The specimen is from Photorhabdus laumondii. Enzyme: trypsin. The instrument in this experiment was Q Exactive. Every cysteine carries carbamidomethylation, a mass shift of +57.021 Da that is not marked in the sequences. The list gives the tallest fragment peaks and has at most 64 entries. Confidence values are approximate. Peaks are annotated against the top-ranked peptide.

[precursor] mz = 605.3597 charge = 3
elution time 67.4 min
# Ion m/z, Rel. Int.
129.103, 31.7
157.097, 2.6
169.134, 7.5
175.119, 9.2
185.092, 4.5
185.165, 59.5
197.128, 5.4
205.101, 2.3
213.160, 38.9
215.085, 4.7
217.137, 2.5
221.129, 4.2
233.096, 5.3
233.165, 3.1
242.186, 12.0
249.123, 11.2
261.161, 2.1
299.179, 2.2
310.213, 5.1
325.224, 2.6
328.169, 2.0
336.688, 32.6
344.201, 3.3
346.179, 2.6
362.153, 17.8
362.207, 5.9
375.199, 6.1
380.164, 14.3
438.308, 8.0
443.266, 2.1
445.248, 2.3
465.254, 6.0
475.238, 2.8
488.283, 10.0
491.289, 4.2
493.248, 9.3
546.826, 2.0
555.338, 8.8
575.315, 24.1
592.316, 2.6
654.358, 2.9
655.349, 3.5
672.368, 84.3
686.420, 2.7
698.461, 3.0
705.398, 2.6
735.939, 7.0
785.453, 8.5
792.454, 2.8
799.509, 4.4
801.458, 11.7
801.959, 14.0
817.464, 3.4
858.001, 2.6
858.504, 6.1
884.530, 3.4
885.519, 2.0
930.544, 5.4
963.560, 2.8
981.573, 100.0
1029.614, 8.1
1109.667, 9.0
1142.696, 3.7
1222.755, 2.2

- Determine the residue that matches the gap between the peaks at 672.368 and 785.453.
  The gap amounts to 113.085; the matching residue is leucine or isoleucine (L/I) at residue mass 113.084.

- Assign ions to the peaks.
  y1 +R (175.12), y3 +AE (375.20), y4 +L (488.28), y5 +S (575.32), y6 +P (672.37), y6(2+) (336.69), y7 +L (785.45), y9 +PV (981.57), y9(2+) (491.29), y10 +K (1109.67), y10(2+) (555.34), y11 +L (1222.76), y13(2+) +TF (735.94), y14(2+) +M (801.46), y15(2+) +L (858.00), b2 +VL (213.16), b3 +M (344.20), b4 +T (445.25), b5 +F (592.32), b6 +L (705.40), b8 +KP (930.54), b9 +V (1029.61), b10 +L (1142.70), y6-H2O (654.36), y9-H2O (963.56), y10-NH3(2+) (546.83), y14-H2O(2+) (792.45), a2 (185.17), PS-CO internal (157.10), PV-CO internal (169.13), PS internal (185.09), PV internal (197.13), MT-CO internal (205.10), MT-H2O internal (215.09), TF-CO internal (221.13), MT internal (233.10), FL-CO internal (233.17), LK internal (242.19), TF internal (249.12), FL internal (261.16), PVL internal (310.21), KPV internal (325.22), LMT-H2O internal (328.17), LMT internal (346.18), MTF-H2O internal (362.15), TFL internal (362.21), MTF internal (380.16), LKPV internal (438.31), LMTF internal (493.25), y14(2+) 13C (801.96)

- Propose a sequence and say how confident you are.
  VLMTFLKPVLPSLAER
Match probability: 0.99
Lower-ranked matches: none found

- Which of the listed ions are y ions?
  y1, y3, y4, y5, y6, y7, y9, y10, y11, y13, y14 and y15.

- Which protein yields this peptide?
  Methionine--tRNA ligase (metG, Q7N6J6), residues 486 to 501.

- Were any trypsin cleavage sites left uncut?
  It has none.

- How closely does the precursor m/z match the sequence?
  The m/z should be 605.3585 in theory, so the error is +2.0 ppm.